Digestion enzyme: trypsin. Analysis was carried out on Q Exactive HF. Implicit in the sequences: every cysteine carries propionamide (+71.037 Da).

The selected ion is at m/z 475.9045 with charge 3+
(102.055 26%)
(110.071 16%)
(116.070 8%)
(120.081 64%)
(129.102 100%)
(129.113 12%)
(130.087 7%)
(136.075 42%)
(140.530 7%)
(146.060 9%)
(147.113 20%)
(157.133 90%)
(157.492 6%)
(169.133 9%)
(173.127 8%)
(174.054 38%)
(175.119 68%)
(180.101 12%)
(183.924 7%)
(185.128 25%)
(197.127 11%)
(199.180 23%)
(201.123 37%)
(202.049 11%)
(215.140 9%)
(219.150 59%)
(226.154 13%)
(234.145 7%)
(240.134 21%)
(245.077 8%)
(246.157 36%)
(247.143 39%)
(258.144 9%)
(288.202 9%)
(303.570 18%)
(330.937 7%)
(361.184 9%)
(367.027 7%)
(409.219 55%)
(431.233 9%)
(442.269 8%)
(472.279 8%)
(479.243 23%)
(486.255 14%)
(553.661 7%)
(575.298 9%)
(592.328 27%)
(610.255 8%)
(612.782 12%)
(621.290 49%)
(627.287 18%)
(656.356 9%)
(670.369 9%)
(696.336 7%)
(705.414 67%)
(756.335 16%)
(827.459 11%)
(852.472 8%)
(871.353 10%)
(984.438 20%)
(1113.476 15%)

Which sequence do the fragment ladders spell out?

Charge 3+ and m/z 475.9045 put the neutral mass of the precursor at 1424.692 Da.

In the y series, reading runs from the C-terminus and begins at water plus a proton (19.018):
y1 175.119: +156.101 = R
y2 246.157: +71.038 = A
y3 409.219: +163.062 = Y
y? 627.287: +218.068 = possibly A + M(+15.99), or M + S
y? 756.335: +129.048 = E
y? 871.353: +115.018 = D
y? 984.438: +113.085 = L/I
y? 1113.476: +129.038 = E
From the last y ion up to MH+: 312.22 = a stretch of undetermined residues

From a start of one proton (1.007), the b ions read from the N-terminal end:
b2 185.128: +184.121 = possibly A + L/I
b4 442.269: +257.141 = possibly E + K, or R + T
b6 670.369: +228.100 = possibly D + L/I, or E + V, or M + P, or N + N

The complement of y 1113.476 lies 128.10 from b 185.128: K

The steps fix [184.121 Da]KELDE[218.068 Da]YAR, where a mass stands for residues that they leave open. Any L could be I.

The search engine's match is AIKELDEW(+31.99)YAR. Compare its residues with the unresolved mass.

184.121: AI, 184.121 by calculation
218.068: W(+31.99), 218.069 by calculation
Its calculated mass is 1424.694 Da, and the precursor gives 1424.692.

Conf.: good
Peak annotations: 157.133 (a2), 175.119 (y1), 409.219 (y3), 621.290 (y9++), 136.075 (imm. Y), 246.157 (y2), 102.055 (imm. E), 185.128 (b2), 984.438 (y7), 627.287 (y4), 756.335 (y5), 1113.476 (y8), 486.255 (internal KELD), 129.113 (imm. R), 612.782 (y9-NH3++), 871.353 (y6), 670.369 (b6), 442.269 (b4), 610.255 (y4-NH3)